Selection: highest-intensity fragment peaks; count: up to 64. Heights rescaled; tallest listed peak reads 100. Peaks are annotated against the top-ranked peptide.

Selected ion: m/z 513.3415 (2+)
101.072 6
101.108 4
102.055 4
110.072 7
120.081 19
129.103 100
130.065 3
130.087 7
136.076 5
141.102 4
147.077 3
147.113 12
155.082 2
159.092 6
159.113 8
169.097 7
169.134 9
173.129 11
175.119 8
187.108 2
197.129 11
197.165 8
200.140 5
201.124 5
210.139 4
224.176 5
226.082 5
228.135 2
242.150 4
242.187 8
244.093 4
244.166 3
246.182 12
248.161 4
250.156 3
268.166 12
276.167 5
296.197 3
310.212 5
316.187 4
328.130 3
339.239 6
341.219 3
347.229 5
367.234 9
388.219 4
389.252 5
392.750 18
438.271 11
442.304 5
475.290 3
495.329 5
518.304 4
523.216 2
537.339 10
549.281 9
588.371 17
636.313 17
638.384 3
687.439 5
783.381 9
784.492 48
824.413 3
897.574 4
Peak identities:
129.10 y1-H2O
784.49 y7
392.75 y7^2
588.37 y5
147.11 y1
438.27 internal-PVLQ
537.34 internal-PVLQV
242.19 b2
130.09 y1-NH3
101.07 imm. Q
339.24 b3
310.21 internal-LPV
687.44 y6
224.18 b2-H2O
347.23 y3
101.11 a1
248.16 y2
897.57 y8
475.29 y4
638.38 internal-PVLQVT
341.22 internal-VLQ
Candidate peptides:
* KLPVLQVTK, high
Modified residues: none | Calculated monoisotopic mass: 1024.6645 Da | Mass error: +3.9 ppm | Matched intensity: 52% | Cleavages seen: 8 of 8 | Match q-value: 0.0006 | Source protein: Nucleolin-like (LOC116289661, A0A6P8HIJ3) | Protein positions: 168-176 | Measured neutral mass: 1024.668 Da

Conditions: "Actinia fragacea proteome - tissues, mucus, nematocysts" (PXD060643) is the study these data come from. Species of origin: Actinia fragacea. Sample conditions: extract: SDT buffer protein extract, trypsin digest. Protease used: trypsin. Fragmentation was carried out by HCD, with Q Exactive HF as the instrument.